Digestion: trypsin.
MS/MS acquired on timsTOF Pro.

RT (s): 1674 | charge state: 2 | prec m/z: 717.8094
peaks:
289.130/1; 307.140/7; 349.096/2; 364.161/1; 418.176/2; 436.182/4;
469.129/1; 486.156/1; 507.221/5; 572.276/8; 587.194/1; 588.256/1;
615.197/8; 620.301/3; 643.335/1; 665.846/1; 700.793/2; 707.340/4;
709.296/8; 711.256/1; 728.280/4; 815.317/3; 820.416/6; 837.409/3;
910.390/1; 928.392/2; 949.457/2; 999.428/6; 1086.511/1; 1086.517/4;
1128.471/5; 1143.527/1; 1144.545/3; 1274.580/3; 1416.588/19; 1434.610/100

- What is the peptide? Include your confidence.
  C[+57.0215]MGHELSLAEC[+57.0215]K [confident]

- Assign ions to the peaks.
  {"precursor": 1434.610, "b5": 615.197, "y10++": 572.276, "precursor-NH3++": 709.296, "y2": 307.140, "y7": 820.416, "b9": 999.428, "y4": 507.221, "b10": 1128.471, "b6": 728.280, "y9": 1086.517, "y6": 707.340, "y3": 436.182, "y11": 1274.580, "b7": 815.317, "y5": 620.301, "y3-H2O": 418.176, "b3": 349.096, "b8": 928.392, "y8": 949.457, "b4": 486.156, "y10": 1143.527, "y2-H2O": 289.130, "b8-H2O": 910.390}